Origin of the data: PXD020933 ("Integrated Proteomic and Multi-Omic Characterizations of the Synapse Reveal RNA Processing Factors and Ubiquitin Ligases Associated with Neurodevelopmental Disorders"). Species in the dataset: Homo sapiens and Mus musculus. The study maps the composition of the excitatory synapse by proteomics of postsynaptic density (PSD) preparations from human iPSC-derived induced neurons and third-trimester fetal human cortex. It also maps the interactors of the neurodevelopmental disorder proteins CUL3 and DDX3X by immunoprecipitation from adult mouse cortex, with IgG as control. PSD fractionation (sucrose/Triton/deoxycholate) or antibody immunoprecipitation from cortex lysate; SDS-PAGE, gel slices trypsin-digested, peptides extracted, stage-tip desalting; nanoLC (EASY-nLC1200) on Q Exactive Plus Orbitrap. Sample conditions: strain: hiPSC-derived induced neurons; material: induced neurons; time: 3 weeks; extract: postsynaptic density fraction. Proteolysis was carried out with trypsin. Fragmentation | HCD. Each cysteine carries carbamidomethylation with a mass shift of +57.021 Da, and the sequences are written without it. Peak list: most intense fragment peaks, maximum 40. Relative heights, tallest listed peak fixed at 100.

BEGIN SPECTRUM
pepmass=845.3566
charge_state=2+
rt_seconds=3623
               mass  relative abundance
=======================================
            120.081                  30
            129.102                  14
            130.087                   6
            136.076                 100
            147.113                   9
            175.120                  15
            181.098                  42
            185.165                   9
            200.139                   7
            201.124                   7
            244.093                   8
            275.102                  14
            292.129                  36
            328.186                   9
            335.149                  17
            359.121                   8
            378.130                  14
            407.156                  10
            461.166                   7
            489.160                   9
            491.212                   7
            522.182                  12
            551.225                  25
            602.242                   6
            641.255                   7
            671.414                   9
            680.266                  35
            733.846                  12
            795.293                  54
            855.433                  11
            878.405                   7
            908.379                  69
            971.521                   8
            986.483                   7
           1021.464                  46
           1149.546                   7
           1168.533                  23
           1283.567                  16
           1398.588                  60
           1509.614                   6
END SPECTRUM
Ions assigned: y1 at 175.120; y2 at 335.149; y4 at 551.225; y5 at 680.266; y6 at 795.293; y7 at 908.379; y8 at 1021.464; y9 at 1168.533; y10 at 1283.567; y11 at 1398.588; b2 at 292.129; b3 at 407.156; b4 at 522.182; y12-NH3 at 1509.614; b2-NH3 at 275.102; QD internal at 244.093; QDD internal at 359.121; DDF internal at 378.130; DDFL internal at 491.212; imm F at 120.081; imm Y at 136.076
Possible peptides:
1) YQDDFLLDESECR, probability 0.99
Mods: only the fixed ones | Formula: C71H104N18O28S | Mass error: -0.1 ppm | Cleavages seen: 10 of 12 | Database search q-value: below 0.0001